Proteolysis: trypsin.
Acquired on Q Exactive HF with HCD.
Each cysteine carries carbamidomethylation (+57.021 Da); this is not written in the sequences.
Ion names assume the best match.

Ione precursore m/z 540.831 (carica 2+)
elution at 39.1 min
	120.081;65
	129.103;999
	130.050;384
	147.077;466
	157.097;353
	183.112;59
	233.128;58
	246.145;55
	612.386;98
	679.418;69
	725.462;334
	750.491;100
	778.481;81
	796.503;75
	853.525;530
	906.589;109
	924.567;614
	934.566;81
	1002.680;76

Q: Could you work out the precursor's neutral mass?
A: Applying (m/z − 1.00728) × 2 yields 1079.647 Da.

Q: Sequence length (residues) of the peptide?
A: 11 residues in total.

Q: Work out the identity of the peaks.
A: a2 at 129.10, y9 at 924.57, y8 at 853.53, y1 at 147.08, y1-NH3 at 130.05, b2 at 157.10, y6 at 725.46, a10 at 906.59, y5 at 612.39, b10 at 934.57, y7 at 796.50, y2 at 246.15

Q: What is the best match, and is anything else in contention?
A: GVAGALRPLVQ [near certain]

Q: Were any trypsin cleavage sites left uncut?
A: No, none.

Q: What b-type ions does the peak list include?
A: b2 and b10.

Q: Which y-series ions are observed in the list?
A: y1, y2, y5, y6, y7, y8 and y9.

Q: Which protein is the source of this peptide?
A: Putative cytochrome b-c1 complex subunit Rieske-like protein 1 (UQCRFS1P1, P0C7P4), residues 30 to 40 (shared; other genes: 1).